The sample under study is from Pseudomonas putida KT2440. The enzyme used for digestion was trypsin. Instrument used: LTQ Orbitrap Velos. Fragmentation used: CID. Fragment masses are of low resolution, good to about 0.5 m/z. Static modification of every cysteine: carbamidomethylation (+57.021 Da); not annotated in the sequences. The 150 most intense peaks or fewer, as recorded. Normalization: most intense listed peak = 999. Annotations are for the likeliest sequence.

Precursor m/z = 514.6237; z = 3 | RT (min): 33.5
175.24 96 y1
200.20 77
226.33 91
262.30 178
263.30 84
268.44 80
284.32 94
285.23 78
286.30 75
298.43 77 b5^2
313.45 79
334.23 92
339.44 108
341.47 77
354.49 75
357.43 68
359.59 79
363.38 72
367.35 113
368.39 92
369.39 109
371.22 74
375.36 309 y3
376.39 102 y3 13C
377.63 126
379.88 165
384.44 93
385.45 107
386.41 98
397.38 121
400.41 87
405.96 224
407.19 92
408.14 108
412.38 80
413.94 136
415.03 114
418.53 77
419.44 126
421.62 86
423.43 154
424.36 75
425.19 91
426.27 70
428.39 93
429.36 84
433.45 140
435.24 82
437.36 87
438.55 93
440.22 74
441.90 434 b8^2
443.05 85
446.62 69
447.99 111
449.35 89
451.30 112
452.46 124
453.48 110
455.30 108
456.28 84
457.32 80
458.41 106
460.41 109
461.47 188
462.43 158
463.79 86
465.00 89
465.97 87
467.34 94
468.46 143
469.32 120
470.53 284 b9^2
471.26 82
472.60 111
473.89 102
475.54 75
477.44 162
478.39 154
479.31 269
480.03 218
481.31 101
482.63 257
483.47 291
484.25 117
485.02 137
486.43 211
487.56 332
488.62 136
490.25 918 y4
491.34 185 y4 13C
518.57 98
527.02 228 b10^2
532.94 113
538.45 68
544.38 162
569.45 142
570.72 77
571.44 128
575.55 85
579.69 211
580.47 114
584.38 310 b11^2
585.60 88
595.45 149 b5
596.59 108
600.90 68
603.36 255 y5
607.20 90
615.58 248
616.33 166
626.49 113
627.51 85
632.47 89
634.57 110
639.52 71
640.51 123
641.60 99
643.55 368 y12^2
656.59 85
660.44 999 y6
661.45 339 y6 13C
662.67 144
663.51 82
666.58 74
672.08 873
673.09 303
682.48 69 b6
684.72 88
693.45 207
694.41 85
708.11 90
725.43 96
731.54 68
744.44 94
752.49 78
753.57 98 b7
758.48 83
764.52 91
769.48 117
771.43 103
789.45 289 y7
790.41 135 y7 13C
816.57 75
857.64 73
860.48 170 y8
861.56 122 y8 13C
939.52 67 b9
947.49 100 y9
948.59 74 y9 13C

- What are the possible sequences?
  KKPQISAEGLDISR
Chance of being right: 0.99

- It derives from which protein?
  D-amino acid dehydrogenase 2 (dadA2, Q88CB1), residues 402 to 415.

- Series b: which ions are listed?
  b5, b6, b7, b8, b9, b10 and b11.

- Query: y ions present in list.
  y1, y3, y4, y5, y6, y7, y8, y9 and y12.